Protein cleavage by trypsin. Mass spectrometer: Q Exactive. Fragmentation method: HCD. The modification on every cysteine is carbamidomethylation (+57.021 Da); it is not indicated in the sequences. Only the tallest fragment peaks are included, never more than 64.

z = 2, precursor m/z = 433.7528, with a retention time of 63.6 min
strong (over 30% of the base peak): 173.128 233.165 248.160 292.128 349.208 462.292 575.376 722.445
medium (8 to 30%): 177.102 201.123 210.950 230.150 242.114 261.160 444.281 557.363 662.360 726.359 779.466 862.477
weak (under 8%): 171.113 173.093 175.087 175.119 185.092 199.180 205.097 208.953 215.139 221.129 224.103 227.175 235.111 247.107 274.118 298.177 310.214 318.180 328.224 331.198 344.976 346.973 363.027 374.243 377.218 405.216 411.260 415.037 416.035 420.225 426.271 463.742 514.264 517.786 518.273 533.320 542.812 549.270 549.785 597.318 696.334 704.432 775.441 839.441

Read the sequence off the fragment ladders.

Precursor at m/z 433.7528 and 2+, hence neutral mass 865.491 Da.

Reading the y ions from the C-terminus, with water plus a proton (19.018) as the start:
y2 248.160: +229.142 = a gap, perhaps K + T
y3 349.208: +101.048 = T
y4 462.292: +113.084 = L/I
y5 575.376: +113.084 = L/I
y6 722.445: +147.069 = F
y7 779.466: +57.021 = G
Step from the final y ion to the whole peptide (MH+): 87.03 = S

Series: b; read from: N-terminus; start: a proton (1.007):
b ion 292.128: +291.121 = a gap, perhaps Q + Y
b ion 405.216: +113.088 = L/I

So far the sequence reads SGFLLT<229.142>, with masses in place of the unread parts. L stands for leucine or isoleucine, which have the same mass.

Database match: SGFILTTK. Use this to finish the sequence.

- TK: calculated 229.143, observed 229.142
Calculated mass 865.491 Da; observed 865.491 Da.

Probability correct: 0.99
Interpreted peaks: y2 (248.160); y3 (349.208); y4 (462.292); y5 (575.376); y6 (722.445); y7 (779.466); b3 (292.128); b4 (405.216); y2-H2O (230.150); y3-H2O (331.198); y4-H2O (444.281); y5-H2O (557.363); y6-H2O (704.432); b3-H2O (274.118); a4 (377.218); internal GF-CO (177.102); internal IL-CO (199.180); internal GF (205.097); internal LT (215.139); internal IL (227.175); internal FI-CO (233.165); internal FI (261.160); internal ILT-H2O (310.214); internal GFI (318.180); internal ILT (328.224); internal FIL (374.243)